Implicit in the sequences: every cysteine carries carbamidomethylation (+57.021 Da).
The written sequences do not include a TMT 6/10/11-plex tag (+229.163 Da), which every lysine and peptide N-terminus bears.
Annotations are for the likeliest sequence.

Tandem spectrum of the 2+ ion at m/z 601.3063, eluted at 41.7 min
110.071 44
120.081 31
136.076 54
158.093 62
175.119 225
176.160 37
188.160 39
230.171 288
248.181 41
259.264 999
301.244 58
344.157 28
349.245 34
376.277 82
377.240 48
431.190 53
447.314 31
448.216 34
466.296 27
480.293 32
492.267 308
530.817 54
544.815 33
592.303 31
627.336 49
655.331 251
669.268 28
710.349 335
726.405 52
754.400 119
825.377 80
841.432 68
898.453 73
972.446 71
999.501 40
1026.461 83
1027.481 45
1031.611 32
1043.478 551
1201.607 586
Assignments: 175.119 is y1+; 448.216 is y4+; 710.349 is y6+; 825.377 is y7+; 377.240 is b1+; 492.267 is b2+; 655.331 is b3+; 754.400 is b4+; 841.432 is b5+; 898.453 is b6+; 158.093 is y1-NH3+; 344.157 is y3-NH3+; 431.190 is y4-NH3+; 349.245 is a1+; 627.336 is a3+; 726.405 is a4+; 592.303 is parent-H2O++; 1201.607 is parent+; 120.081 is immonium F; 136.076 is immonium Y; 230.171 is intact tag
First choice: FDYVSGER
Estimated probability: 99%
Alternatives: -
Mods: only the fixed ones
Elemental formula: C51[13C]4H81N12[15N]O17
Calculated monoisotopic mass: 1200.5978 Da
Intensity explained: 55%
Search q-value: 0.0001
From protein: Uncharacterized protein YqeH (yqeH, P54453)
Protein's organism: Bacillus subtilis
Precursor neutral mass: 1200.598 Da
Residues whose order the peaks leave open: none

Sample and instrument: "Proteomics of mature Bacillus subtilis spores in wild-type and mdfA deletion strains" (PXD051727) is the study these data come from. Organism of origin: Bacillus subtilis PY79. Sample conditions: strain: PY79; material: mature spores; extract: high pH reversed-phase peptide fraction; fraction: 3. Cleavage enzyme: trypsin. Spectra from Orbitrap Fusion.